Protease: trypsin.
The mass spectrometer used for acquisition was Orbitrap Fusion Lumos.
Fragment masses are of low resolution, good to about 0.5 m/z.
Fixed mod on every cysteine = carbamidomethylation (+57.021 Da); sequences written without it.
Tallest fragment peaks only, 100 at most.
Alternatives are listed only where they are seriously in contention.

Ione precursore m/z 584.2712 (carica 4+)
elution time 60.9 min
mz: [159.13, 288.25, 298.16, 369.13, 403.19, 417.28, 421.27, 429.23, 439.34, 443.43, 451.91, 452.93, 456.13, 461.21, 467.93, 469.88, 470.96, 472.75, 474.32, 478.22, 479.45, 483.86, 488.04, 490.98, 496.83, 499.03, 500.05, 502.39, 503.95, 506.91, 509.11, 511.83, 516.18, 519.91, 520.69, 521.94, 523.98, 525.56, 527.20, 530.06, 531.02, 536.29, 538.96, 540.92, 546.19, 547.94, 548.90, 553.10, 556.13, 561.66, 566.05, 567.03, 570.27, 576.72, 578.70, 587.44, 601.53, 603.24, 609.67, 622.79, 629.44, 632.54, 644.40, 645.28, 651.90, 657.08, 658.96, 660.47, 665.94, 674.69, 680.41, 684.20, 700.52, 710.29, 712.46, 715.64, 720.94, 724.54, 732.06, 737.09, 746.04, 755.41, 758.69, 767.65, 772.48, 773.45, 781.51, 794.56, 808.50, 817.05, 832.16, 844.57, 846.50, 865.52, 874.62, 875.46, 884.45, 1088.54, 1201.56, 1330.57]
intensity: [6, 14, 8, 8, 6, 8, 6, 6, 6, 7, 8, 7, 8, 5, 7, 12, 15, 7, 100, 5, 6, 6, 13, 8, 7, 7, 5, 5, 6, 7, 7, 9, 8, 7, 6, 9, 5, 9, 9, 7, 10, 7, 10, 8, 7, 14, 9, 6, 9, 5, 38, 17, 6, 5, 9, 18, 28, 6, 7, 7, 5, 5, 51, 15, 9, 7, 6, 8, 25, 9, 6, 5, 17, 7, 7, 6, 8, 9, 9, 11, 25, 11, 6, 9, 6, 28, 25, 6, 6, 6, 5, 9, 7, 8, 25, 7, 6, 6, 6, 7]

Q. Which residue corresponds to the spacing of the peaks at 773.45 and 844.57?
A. The difference is 71.12, which corresponds to alanine (A), residue mass 71.04.

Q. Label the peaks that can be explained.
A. [(288.25, "y2+ +LR"), (417.28, "y3+ +E"), (474.32, "y4+ +G"), (587.44, "y5+ +I"), (644.40, "y6+ +G"), (773.45, "y7+ +E"), (844.57, "y8+ +A"), (298.16, "b2+ +CH"), (369.13, "b3+ +A"), (516.18, "b4+ +F"), (451.91, "b7++ +EKE"), (1088.54, "b8+ +W"), (1201.56, "b9+ +L"), (601.53, "b9++"), (1330.57, "b10+ +E"), (665.94, "b10++"), (746.04, "b11++ +C"), (874.62, "b14++ +AEG"), (884.45, "b7-H2O+"), (737.09, "b11-H2O++"), (865.52, "b14-H2O++"), (755.41, "b6-H2O+ or y7-H2O+"), (781.51, "b12++ or y13++"), (159.13, "immonium W")]

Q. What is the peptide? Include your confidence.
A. CHAFEKEWLECAEGIGELR (confidence 99%)